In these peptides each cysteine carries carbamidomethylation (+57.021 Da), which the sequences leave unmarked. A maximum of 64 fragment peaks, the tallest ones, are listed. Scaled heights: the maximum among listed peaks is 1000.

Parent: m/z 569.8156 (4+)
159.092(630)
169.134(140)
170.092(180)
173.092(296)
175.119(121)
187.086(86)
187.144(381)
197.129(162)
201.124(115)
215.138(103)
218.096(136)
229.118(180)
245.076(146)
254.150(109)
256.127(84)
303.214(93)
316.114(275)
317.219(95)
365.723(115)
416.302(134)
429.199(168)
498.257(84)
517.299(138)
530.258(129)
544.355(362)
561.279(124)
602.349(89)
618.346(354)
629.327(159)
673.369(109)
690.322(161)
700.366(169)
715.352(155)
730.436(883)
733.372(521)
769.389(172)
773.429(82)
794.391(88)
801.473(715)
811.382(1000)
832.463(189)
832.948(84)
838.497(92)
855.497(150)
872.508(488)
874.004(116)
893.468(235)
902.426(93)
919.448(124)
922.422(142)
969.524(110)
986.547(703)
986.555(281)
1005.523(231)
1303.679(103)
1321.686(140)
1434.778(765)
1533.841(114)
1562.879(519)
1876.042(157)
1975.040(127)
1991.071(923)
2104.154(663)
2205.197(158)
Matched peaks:
1991.071: y17
730.436: y5
1434.778: y12
801.473: y6
2104.154: y18
159.092: imm. W
1562.879: y13
872.508: y7
187.144: internal TL-CO
544.355: y4
173.092: b2
986.555: y8
316.114: internal DEA
229.118: internal LD
429.199: internal LDEA
197.129: internal TL-H2O
2205.197: y19
1876.042: y16
245.076: internal DE
416.302: y3
874.004: y15++
365.723: y5++
201.124: internal LD-CO
969.524: y8-NH3
673.369: y11-H2O++
215.138: internal TL
303.214: y2
773.429: y13-NH3++
Shortlist:
1. ATLDEALKAYTINAAWQLRK (prob. 99%)
Modifications: none
Chemical formula: C103H166N28O30
Theoretical neutral mass: 2275.2325 Da
Cleavages seen: 14 of 19
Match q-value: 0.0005
Neutral mass: 2275.233 Da

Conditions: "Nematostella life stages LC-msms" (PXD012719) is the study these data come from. The sample under study is from Nematostella vectensis. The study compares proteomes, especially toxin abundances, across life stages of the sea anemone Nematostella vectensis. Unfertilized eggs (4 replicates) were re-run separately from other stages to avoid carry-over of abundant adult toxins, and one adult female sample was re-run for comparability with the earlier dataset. Digestion: trypsin. MS/MS acquired on Q Exactive. Multiply charged fragments may be listed at their singly charged m/z, since the data were charge-deconvoluted.